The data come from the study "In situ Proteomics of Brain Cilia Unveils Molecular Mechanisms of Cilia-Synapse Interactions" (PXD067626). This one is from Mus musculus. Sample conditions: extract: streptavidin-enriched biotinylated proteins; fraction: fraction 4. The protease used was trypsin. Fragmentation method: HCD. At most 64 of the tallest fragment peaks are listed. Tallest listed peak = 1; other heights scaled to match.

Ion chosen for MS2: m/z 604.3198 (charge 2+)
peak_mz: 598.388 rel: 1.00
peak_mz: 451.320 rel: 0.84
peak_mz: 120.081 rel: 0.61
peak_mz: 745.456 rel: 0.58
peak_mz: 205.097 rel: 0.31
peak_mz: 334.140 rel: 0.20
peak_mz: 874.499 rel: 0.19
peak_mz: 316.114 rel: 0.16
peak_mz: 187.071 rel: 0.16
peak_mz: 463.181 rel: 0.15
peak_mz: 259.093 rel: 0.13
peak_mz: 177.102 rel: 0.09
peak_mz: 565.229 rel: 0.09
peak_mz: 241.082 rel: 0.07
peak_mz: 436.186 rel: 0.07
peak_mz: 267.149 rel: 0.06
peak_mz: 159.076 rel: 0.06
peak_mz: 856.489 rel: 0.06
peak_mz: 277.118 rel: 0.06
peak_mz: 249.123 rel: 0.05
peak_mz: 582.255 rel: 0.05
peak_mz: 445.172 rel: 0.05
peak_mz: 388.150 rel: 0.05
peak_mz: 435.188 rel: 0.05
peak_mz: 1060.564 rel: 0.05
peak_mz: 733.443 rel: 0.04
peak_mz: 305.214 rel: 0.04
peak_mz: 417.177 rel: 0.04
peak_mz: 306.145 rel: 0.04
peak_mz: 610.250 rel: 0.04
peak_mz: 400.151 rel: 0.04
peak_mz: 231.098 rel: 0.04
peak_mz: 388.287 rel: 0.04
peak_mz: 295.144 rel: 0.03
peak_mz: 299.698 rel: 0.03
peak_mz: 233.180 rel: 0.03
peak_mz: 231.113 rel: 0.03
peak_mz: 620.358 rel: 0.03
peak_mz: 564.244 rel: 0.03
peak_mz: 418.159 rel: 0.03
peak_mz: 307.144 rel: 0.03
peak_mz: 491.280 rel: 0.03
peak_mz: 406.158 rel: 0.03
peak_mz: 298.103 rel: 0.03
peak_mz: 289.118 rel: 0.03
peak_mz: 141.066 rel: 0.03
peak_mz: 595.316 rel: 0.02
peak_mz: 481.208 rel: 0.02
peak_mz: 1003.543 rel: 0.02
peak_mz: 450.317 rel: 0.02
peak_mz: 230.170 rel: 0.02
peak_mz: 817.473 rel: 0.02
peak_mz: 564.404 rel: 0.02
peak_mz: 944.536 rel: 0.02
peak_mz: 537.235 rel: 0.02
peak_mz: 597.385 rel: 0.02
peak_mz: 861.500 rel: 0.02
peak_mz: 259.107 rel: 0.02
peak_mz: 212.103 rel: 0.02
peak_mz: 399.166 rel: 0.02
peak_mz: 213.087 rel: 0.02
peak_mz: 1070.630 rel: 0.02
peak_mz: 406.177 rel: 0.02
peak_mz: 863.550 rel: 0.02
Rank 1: FGEEFFK[TMTpro], near certain, 99%
Modifications: a TMTpro tag on K7
Taxon: Mus musculus
Residues the ladder does not order: none
Ion assignments:
imm F	120.081
internal GE-28	159.076
a2	177.102
internal GE	187.071
b2	205.097
internal EE-28	231.098
internal EE-18	241.082
internal EF-28	249.123
internal EE	259.093
internal EF-18	259.107
internal FF-28	267.149
internal EF	277.118
internal FF	295.144
internal GEE-18	298.103
intact tag	305.214
a3	306.145
internal GEE	316.114
b3	334.140
internal EEF-18	388.150
internal EEF	406.158
a4	435.188
b4-18	445.172
y1	451.320
b4	463.181
a5	582.255
precursor-18^2	595.316
y2	598.388
b5	610.250
y3	745.456
y4-18	856.489
y4	874.499
y5	1003.543
y6	1060.564